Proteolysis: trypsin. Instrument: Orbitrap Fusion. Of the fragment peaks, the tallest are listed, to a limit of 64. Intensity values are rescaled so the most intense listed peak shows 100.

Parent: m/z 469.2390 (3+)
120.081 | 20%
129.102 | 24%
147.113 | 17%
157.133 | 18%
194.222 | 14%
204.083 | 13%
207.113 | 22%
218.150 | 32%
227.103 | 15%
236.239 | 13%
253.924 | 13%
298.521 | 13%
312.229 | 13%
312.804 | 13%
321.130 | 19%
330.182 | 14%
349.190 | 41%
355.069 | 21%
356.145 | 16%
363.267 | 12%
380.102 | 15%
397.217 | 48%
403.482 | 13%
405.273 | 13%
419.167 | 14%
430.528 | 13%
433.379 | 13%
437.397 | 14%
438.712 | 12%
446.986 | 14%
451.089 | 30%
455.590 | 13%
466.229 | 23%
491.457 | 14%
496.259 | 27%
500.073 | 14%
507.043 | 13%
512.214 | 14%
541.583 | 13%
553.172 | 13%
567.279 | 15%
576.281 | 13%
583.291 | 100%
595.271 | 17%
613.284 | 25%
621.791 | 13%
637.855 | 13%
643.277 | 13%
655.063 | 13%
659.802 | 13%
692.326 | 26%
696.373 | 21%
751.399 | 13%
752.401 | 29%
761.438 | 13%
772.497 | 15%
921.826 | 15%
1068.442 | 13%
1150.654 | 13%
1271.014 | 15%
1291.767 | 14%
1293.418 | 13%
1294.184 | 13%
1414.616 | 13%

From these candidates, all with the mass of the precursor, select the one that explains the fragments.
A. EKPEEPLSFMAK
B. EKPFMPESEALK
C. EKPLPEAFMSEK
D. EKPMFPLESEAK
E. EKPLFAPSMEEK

Option A, EKPEEPLSFMAK. Counting the matched b and y ions gives 8 for A, 1 for B, 1 for C, 2 for D and 1 for E.

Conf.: near certain
Identified fragments: {"120.08": "imm(F)", "129.10": "y1-H2O", "147.11": "y1", "218.15": "y2", "349.19": "y3", "356.15": "int PEE", "397.22": "y7(2+)", "466.23": "b4-H2O", "496.26": "y4", "576.28": "int PLSFM", "583.29": "y5", "595.27": "b5-H2O", "613.28": "b5", "621.79": "b11-NH3(2+)", "692.33": "b6-H2O", "696.37": "y6"}